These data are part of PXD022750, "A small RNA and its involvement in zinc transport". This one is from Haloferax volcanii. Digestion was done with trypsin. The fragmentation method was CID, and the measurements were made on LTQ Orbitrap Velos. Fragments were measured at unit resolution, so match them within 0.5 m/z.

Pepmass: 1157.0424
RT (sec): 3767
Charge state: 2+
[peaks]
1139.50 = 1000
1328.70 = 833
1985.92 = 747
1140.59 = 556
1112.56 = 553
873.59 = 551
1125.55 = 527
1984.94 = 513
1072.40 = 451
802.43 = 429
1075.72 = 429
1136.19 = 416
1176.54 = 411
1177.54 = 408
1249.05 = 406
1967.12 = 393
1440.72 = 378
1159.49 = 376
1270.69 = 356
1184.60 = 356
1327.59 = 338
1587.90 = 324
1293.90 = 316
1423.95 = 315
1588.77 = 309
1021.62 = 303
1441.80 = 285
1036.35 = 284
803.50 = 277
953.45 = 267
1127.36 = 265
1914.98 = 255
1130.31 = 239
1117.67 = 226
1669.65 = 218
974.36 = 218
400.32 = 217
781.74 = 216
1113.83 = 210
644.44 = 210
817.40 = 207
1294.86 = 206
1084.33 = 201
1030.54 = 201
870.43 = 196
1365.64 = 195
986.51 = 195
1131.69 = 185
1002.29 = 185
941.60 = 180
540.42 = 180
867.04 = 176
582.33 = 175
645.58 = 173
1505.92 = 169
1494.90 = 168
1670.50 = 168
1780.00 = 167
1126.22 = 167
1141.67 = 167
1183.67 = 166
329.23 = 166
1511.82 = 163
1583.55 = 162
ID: AVAAGADAVM(+15.99)LGSYFAGTDEAPGR
Posterior probability: 0.99
Theoretical neutral mass: 2312.0743 Da
Mass error: -1.8 ppm
Bonds covered: 11 of 23
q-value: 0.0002
Observed mass: 2312.070 Da
Stretches of unproven order: A1-V2, A3-V9, F15-A16, G17-T18, D19-E20, P22-R24
Peak annotations:
329.23: y(3) +PGR
400.32: y(4) +A
644.44: y(6) +DE
802.43: y(8) +GT
1183.67: y(11) +YFA
1270.69: y(12) +S
1327.59: y(13) +G
1440.72: y(14) +L
1587.90: y(15) +M(+15.99)
1072.40: y(22)^2
986.51: b(11)
1293.90: b(14) +GSY
1511.82: b(16) +FA
1984.94: b(21)
873.59: b(10) or y(9)
1112.56: b(13)-18 or y(23)-18^2
1669.65: b(18) or y(16)-17
803.50: y(8)+i
1294.86: b(14)+i
1441.80: y(14)+i
1588.77: y(15)+i
1985.92: b(21)+i